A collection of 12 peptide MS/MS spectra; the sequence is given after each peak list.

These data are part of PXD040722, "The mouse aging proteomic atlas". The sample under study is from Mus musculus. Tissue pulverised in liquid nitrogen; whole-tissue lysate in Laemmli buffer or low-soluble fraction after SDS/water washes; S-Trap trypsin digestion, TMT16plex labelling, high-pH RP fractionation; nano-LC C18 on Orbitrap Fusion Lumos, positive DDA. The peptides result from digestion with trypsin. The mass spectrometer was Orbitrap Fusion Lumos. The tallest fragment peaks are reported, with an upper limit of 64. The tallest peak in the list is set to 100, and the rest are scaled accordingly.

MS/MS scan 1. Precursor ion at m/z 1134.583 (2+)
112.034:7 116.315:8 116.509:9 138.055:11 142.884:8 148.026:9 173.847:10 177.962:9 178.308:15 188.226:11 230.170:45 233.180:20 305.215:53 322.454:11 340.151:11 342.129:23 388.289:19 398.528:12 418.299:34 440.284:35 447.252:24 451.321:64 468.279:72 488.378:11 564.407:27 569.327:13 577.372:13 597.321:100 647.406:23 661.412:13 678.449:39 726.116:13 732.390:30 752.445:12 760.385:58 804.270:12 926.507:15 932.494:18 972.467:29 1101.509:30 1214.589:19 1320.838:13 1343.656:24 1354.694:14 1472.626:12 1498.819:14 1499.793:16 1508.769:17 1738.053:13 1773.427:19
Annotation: y1 = 451.321; y2 = 564.407; y3 = 678.449; y5 = 926.507; y10 = 1508.769; b1 = 468.279; b2 = 597.321; b3 = 760.385; b5 = 972.467; b6 = 1101.509; b7 = 1214.589; a1 = 440.284; a2 = 569.327; a3 = 732.390; int(PDE) = 342.129; tag ion = 305.215
Likeliest peptide: [+304.2071]-YEYPDELQC[+45.9877]VNLK[+304.2071] (prob. 90%)

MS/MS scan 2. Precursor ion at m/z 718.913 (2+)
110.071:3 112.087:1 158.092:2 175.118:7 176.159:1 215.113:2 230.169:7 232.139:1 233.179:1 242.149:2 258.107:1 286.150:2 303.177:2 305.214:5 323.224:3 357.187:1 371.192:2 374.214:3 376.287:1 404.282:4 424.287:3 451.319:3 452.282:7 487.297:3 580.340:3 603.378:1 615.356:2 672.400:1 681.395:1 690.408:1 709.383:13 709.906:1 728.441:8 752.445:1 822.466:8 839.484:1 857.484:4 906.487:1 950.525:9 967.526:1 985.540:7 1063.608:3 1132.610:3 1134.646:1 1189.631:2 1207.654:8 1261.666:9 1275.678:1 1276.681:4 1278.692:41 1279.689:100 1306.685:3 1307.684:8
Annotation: y1 = 175.118; y2 = 232.139; y3 = 303.177; y4 = 374.214; y5 = 487.297; y6 = 615.356; y7 = 728.441; y8 = 857.484; y9 = 985.540; b1 = 452.282; b2 = 580.340; b3 = 709.383; b4 = 822.466; b5 = 950.525; b6 = 1063.608; b7 = 1134.646; y1-NH3 = 158.092; y2-NH3 = 215.113; y3-NH3 = 286.150; y4-NH3 = 357.187; y9-H2O = 967.526; a1 = 424.287; p-H2O++ = 709.906; int(QEL) = 371.192; immonium R-NH3 = 112.087; tag ion = 305.214
Likeliest peptide: (tmtpro)-FQELQLAAGR (prob. 99%)

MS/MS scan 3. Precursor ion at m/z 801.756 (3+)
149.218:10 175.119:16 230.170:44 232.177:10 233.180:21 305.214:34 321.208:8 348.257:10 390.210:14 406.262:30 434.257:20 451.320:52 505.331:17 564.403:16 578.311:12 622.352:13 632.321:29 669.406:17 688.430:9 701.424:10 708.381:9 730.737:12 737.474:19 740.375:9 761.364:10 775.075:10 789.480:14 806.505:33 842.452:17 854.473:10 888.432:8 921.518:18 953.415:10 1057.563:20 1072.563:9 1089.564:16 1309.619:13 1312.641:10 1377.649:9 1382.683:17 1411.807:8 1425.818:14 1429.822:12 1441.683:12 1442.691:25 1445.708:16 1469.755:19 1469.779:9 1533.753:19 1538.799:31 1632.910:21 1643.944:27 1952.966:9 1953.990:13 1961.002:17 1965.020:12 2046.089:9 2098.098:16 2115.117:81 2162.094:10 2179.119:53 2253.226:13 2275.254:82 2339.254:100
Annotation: y1 = 451.320; y2 = 564.403; y4 = 806.505; y11++ = 854.473; b1 = 434.257; b5 = 953.415; y4-NH3 = 789.480; y11-CH4SO = 1643.944; b3-CH4SO = 632.321; b4-CH4SO = 761.364; b10-CH4SO = 1533.753; a1 = 406.262; tag ion = 305.214
Likeliest peptide: (tmtpro)-EM(ox)DEQIRLM(ox)DQNLK(tmtpro) (prob. 99%)

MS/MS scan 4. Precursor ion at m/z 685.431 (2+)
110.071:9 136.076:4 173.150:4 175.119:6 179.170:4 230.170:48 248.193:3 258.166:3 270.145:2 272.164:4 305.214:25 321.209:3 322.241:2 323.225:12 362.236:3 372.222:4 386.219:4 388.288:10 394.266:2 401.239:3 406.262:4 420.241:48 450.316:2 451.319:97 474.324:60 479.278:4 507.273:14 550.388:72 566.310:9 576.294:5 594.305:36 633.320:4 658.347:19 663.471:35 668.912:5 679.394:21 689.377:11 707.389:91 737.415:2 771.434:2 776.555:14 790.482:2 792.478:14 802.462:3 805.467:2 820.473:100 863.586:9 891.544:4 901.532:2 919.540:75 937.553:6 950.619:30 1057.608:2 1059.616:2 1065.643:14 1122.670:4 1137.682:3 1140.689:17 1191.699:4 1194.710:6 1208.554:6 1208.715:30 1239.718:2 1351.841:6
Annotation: y1 = 451.319; y2 = 550.388; y3 = 663.471; y4 = 776.555; y5 = 863.586; y6 = 950.619; b1 = 420.241; b2 = 507.273; b3 = 594.305; b4 = 707.389; b5 = 820.473; b6 = 919.540; b3-H2O = 576.294; b4-H2O = 689.377; b5-H2O = 802.462; b6-H2O = 901.532; a2 = 479.278; a3 = 566.310; a4 = 679.394; a5 = 792.478; a6 = 891.544; int(SSLI) = 401.239; tag ion = 305.214
Likeliest peptide: (tmtpro)-DSSLIVK(tmtpro) (prob. 99%)
Protein: Stromelysin-1 (Mmp3, P28862)

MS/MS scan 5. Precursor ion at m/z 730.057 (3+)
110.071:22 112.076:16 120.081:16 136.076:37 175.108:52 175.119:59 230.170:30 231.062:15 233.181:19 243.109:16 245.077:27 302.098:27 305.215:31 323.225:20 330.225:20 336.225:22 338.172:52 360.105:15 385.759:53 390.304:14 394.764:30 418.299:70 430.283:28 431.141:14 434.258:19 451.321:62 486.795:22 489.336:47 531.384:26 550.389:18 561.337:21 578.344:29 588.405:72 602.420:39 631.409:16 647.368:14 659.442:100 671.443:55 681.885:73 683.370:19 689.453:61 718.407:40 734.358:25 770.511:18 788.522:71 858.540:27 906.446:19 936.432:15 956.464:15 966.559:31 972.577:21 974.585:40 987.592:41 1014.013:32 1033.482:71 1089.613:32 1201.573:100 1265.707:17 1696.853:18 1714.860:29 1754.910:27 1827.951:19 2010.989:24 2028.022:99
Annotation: y1 = 175.119; y5 = 561.337; y8 = 936.432; y9 = 1033.482; y11 = 1201.573; y17 = 1754.910; b1 = 434.258; b4 = 647.368; b5 = 718.407; b7 = 987.592; b9++ = 578.344; b14 = 1714.860; b15 = 1827.951; b14-H2O = 1696.853; tag ion = 305.215
Likeliest peptide: [+304.2071]-EAAAALRPAPPC[+45.9877]ESLVSR (prob. 90%)
Protein: Zinc finger ZZ-type and EF-hand domain-containing protein 1 (Zzef1, Q5SSH7)

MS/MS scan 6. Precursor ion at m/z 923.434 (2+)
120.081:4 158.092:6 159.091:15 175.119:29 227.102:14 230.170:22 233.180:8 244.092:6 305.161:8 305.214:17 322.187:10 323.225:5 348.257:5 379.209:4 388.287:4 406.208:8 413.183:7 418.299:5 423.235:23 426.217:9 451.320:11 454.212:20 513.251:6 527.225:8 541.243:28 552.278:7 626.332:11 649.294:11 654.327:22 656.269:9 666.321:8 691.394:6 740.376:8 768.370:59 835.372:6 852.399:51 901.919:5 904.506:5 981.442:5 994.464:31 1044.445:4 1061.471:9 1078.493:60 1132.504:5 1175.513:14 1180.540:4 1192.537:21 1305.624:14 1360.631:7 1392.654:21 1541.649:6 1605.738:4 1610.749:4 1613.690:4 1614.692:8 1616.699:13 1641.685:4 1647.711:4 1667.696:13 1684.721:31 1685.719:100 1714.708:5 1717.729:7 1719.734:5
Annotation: y1 = 175.119; y2 = 322.187; y3 = 423.235; y4 = 552.278; y5 = 666.321; y6 = 852.399; y7 = 981.442; y8 = 1078.493; y9 = 1192.537; y10 = 1305.624; y11 = 1392.654; b1 = 454.212; b2 = 541.243; b3 = 654.327; b4 = 768.370; b6 = 994.464; b7 = 1180.540; y1-NH3 = 158.092; y2-NH3 = 305.161; y3-NH3 = 406.208; y5-NH3 = 649.294; y6-NH3 = 835.372; y8-NH3 = 1061.471; y9-NH3 = 1175.513; a1 = 426.217; a2 = 513.251; a3 = 626.332; a4 = 740.376; int(PE) = 227.102; int(NE) = 244.092; int(PEW) = 413.183; int(NPEW) = 527.225; int(PEWNE) = 656.269; immonium F = 120.081; immonium W = 159.091; tag ion = 305.214
Likeliest peptide: [+304.2071]-C[+45.9877]SLNPEWNETFR (prob. 90%)
Protein: Protein kinase C beta type (Prkcb, P68404)

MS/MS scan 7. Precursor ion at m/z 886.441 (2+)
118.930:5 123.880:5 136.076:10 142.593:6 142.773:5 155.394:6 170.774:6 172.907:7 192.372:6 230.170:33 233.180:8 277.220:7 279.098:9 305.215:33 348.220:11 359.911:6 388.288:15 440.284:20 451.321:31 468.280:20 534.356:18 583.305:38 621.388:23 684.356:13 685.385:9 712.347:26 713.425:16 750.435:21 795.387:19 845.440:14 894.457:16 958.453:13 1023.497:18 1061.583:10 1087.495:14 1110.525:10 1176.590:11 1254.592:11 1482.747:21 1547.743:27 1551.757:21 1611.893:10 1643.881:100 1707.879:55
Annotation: y1 = 451.321; y3 = 685.385; b1 = 468.280; b2 = 583.305; b3 = 712.347; b5 = 958.453; b6 = 1087.495; y2-CH4SO = 534.356; y3-CH4SO = 621.388; y4-CH4SO = 750.435; b4-CH4SO = 795.387; b5-CH4SO = 894.457; b6-CH4SO = 1023.497; b7-CH4SO = 1110.525; a1 = 440.284; a3 = 684.356; immonium Y = 136.076; tag ion = 305.215
Likeliest peptide: (tmtpro)-YDEM(ox)VESM(ox)K(tmtpro) (prob. 99%)
Protein: 14-3-3 protein epsilon (Ywhae, P62259)

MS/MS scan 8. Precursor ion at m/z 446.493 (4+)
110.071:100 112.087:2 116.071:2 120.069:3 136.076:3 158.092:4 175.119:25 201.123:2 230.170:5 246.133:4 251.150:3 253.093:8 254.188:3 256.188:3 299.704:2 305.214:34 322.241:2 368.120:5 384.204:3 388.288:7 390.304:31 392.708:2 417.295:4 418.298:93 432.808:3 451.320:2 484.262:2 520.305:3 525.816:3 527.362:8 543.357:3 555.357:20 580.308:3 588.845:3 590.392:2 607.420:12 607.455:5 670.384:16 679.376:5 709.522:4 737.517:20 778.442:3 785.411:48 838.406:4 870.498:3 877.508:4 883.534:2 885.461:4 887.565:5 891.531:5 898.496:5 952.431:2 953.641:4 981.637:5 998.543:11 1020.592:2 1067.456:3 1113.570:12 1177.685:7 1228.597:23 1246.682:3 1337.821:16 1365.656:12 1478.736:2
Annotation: y1 = 175.119; y2 = 607.420; y4 = 885.461; y5 = 998.543; y6 = 1113.570; y7 = 1228.597; y8 = 1365.656; b1 = 418.298; b2 = 555.357; b3 = 670.384; b4 = 785.411; b5 = 898.496; y1-NH3 = 158.092; y2-NH3 = 590.392; b4-H2O++ = 384.204; a1 = 390.304; a2 = 527.362; a5 = 870.498; int(HD) = 253.093; int(HDD) = 368.120; immonium H = 110.071; immonium R-NH3 = 112.087; tag ion = 305.214
Likeliest peptide: [+304.2071]-LHDDLC[+45.9877]EK[+304.2071]R (prob. 90%)
Protein: Leucine-rich repeat-containing protein 47 (Lrrc47, Q505F5)

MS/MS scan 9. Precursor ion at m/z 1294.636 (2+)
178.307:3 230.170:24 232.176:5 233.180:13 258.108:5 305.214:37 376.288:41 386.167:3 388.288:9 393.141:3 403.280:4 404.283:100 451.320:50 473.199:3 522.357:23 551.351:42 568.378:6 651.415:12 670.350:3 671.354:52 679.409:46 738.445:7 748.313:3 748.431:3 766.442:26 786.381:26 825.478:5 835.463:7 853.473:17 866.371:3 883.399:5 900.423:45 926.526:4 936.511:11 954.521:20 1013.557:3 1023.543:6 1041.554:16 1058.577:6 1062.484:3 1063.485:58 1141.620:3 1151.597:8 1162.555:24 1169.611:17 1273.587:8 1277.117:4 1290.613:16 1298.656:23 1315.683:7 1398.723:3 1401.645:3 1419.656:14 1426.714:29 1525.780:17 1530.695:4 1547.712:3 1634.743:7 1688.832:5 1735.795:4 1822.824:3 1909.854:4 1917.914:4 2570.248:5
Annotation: y1 = 451.320; y2 = 522.357; y3 = 671.354; y4 = 786.381; y5 = 900.423; y6 = 1063.485; y7 = 1162.555; y8 = 1290.613; y9 = 1419.656; y10 = 1547.712; y11 = 1634.743; y12 = 1735.795; y13 = 1822.824; y14 = 1909.854; b1 = 404.283; b2 = 551.351; b3 = 679.409; b4 = 766.442; b5 = 853.473; b6 = 954.521; b7 = 1041.554; b8 = 1169.611; b9 = 1298.656; b10 = 1426.714; b11 = 1525.780; b12 = 1688.832; b14 = 1917.914; y5-NH3 = 883.399; y8-NH3 = 1273.587; y9-H2O = 1401.645; y10-NH3 = 1530.695; b4-H2O = 748.431; b5-H2O = 835.463; b6-H2O = 936.511; b7-H2O = 1023.543; b8-H2O = 1151.597; a1 = 376.288; a3 = 651.415; a4 = 738.445; a5 = 825.478; a6 = 926.526; a7 = 1013.557; a8 = 1141.620; a10 = 1398.723; int(QE) = 258.108; int(QEQ) = 386.167; int(YND) = 393.141; int(SQEQ) = 473.199; tag ion = 305.214
Likeliest peptide: [+304.2071]-VFQSSTSQEQVYNDC[+45.9877]AK[+304.2071] (prob. 90%)
Protein: Kinesin-1 heavy chain (Kif5b, Q61768)

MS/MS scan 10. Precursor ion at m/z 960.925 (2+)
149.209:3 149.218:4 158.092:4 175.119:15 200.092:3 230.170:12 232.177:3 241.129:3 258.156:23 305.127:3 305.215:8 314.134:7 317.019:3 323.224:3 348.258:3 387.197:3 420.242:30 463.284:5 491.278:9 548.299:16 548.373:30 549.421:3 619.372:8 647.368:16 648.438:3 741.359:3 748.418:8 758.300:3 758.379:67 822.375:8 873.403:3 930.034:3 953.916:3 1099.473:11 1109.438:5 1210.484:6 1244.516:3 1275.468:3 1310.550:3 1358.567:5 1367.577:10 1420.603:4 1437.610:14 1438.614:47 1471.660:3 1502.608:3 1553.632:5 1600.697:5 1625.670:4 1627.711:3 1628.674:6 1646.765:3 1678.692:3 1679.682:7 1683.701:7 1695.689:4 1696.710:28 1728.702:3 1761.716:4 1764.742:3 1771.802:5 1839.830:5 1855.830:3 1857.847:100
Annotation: y1 = 175.119; y7 = 822.375; b1 = 420.242; b2 = 491.278; b3 = 548.299; b4 = 647.368; b5 = 748.418; b8 = 1099.473; y1-NH3 = 158.092; y2-CH4SO = 258.156; y2-NH3 = 305.127; y3-CH4SO = 387.197; y7-CH4SO = 758.379; y8-CH4SO = 873.403; y10-CH4SO = 1109.438; y11-CH4SO = 1210.484; y14-CH4SO = 1437.610; a2 = 463.284; a4 = 619.372; tag ion = 305.215
Likeliest peptide: [+304.2071]-DAGVTC[+45.9877]SDGSNLEM[+15.9949]R (prob. 90%)
Protein: Scavenger receptor cysteine-rich type 1 protein M130 (Cd163, Q2VLH6)

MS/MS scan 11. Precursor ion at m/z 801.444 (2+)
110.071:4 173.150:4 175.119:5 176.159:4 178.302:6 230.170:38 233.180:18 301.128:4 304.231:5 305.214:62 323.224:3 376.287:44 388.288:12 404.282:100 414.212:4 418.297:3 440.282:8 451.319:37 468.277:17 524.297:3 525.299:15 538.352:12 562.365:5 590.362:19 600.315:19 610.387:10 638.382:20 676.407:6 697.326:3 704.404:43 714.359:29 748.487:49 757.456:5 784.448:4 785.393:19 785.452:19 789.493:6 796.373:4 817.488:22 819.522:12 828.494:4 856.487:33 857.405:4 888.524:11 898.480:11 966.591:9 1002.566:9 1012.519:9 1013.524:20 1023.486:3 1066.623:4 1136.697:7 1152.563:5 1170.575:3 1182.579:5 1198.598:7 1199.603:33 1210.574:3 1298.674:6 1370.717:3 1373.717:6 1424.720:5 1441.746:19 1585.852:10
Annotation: y1 = 451.319; y2 = 600.315; y3 = 714.359; y4 = 785.393; y5 = 898.480; y6 = 1012.519; y7 = 1198.598; b1 = 404.282; b2 = 590.362; b3 = 704.404; b4 = 817.488; b5 = 888.524; b6 = 1002.566; y3-NH3 = 697.326; a1 = 376.287; a2 = 562.365; a3 = 676.407; a4 = 789.493; int(WN) = 301.128; int(WNL) = 414.212; tag ion = 305.214
Likeliest peptide: [+304.2071]-VWNLANC[+45.9877]K[+304.2071] (prob. 90%)
Protein: Small ribosomal subunit protein RACK1 (Rack1, P68040)

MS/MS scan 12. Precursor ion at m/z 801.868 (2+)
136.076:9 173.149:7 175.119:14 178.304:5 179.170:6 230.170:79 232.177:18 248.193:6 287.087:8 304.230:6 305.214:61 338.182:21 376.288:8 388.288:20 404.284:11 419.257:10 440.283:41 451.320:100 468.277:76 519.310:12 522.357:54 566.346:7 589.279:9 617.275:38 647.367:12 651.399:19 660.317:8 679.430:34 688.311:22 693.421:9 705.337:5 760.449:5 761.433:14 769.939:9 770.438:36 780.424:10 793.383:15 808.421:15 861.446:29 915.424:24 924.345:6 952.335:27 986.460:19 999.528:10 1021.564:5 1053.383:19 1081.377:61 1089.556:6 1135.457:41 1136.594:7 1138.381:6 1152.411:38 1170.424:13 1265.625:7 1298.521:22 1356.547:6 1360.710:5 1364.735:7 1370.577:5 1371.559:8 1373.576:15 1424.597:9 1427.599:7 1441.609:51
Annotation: y1 = 451.320; y2 = 522.357; y3 = 651.399; y5 = 915.424; y6 = 986.460; y7 = 1135.457; b1 = 468.277; b2 = 617.275; b3 = 688.311; b5 = 952.335; b6 = 1081.377; b7 = 1152.411; a1 = 440.283; a2 = 589.279; a3 = 660.317; a5 = 924.345; a6 = 1053.383; immonium Y = 136.076; tag ion = 305.214
Likeliest peptide: [+304.2071]-YC[+45.9877]ADC[+45.9877]EAK[+304.2071] (prob. 90%)
Protein: Stromal membrane-associated protein 1 (Smap1, Q91VZ6)